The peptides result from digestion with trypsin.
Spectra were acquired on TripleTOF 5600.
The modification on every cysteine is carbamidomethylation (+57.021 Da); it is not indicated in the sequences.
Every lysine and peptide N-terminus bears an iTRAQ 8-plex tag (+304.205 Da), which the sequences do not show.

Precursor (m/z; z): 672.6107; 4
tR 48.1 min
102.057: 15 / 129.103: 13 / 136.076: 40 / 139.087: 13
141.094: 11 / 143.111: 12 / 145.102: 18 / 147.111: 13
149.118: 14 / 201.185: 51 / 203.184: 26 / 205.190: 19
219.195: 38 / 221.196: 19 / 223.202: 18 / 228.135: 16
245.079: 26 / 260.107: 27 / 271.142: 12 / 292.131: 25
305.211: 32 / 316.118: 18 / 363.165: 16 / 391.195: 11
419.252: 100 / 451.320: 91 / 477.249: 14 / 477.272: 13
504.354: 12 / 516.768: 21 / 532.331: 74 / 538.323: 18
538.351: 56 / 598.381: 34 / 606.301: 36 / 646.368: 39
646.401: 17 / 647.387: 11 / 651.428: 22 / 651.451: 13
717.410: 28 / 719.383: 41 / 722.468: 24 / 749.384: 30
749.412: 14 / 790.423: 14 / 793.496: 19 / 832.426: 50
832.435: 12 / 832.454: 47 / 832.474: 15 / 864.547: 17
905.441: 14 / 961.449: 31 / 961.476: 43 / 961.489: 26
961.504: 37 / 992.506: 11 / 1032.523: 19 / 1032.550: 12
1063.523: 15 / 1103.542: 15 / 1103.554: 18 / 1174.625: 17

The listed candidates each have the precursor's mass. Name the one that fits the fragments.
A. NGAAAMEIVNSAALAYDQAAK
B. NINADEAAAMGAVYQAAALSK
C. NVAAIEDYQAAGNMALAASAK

B

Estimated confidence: firm, 99%
Fragment matches: 136.08 imm(Y) | 228.14 internal GAV | 260.11 internal AMG | 305.21 intact tag | 363.17 internal YQA | 391.20 internal VYQ | 419.25 b1 | 451.32 y1 | 504.35 a2 | 532.33 b2 | 538.35 y2 | 646.37 b3 | 651.43 y3 | 717.41 b4 | 722.47 y4 | 793.50 y5 | 832.45 b5 | 864.55 y6 | 961.49 b6 | 1032.52 b7 | 1103.55 b8